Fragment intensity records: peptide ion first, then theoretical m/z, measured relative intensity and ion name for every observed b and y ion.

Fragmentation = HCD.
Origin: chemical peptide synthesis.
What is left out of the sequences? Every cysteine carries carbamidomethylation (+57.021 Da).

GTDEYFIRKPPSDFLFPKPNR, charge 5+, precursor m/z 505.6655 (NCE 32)
159.0764	32	b2
175.1190	15	y1
193.6110	8	y3^2
257.6584	2	y4^2
289.1619	3	y2
306.1848	30	y5^2
379.7190	13	y6^2
386.2146	100	y3
436.2610	4	y7^2
439.9032	4	y11^3
472.2541	27	y12^3
509.7953	10	y8^2
514.3096	12	y4
566.9861	4	y14^3
567.3087	8	y9^2
604.3090	8	b10^2
604.6808	10	y15^3
610.8248	8	y10^2
611.3624	80	y5
653.7036	32	y16^3
659.3511	25	y11^2
707.8775	21	y12^2
708.0580	48	y17^3
758.4308	16	y6
871.5148	3	y7

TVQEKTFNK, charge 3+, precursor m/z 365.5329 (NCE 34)
147.1128	100	y1
201.1234	29	b2
261.1557	45	y2
408.2242	20	y3
509.2718	39	y4
637.3668	23	y5
766.4094	21	y6

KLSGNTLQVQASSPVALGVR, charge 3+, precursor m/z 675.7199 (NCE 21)
331.2088	11	y3
356.2292	41	y7^2
357.7109	5	b7^2
399.7452	5	y8^2
421.7402	15	b8^2
444.2929	5	y4
471.2744	14	b9^2
515.3300	6	y5
535.3036	23	b10^2
542.8091	4	y11^2
570.8222	43	b11^2
592.3433	10	y12^2
601.3304	5	b6
614.3383	12	b12^2
657.8542	8	b13^2
711.4512	100	y7
714.4145	43	b7
798.4832	19	y8
842.4730	23	b8
885.5153	43	y9
941.5414	19	b9
956.5524	29	y10
1084.6110	13	y11
1314.7012	5	b13

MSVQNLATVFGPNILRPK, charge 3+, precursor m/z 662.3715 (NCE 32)
147.1128	12	y1
219.0798	41	b2
244.1656	23	y2
318.1482	7	b3
400.2667	13	y3
419.2689	41	y7^2
446.2068	9	b4
447.7796	29	y8^2
513.3508	27	y4
521.3138	37	y9^2
560.2497	6	b5
570.8480	13	y10^2
621.3719	19	y11^2
626.4348	14	y5
656.8904	49	y12^2
673.3338	9	b6
713.4324	22	y13^2
740.4777	10	y6
744.3709	7	b7
770.4539	55	y14^2
834.4832	58	y15^2
837.5305	55	y7
845.4186	5	b8
871.4745	11	b16^2
884.0174	31	y16^2
894.5519	99	y8
927.5334	46	y17^2
944.4870	4	b9
1041.6204	100	y9
1140.6888	23	y10
1241.7365	31	y11
1312.7736	25	y12
1425.8577	3	y13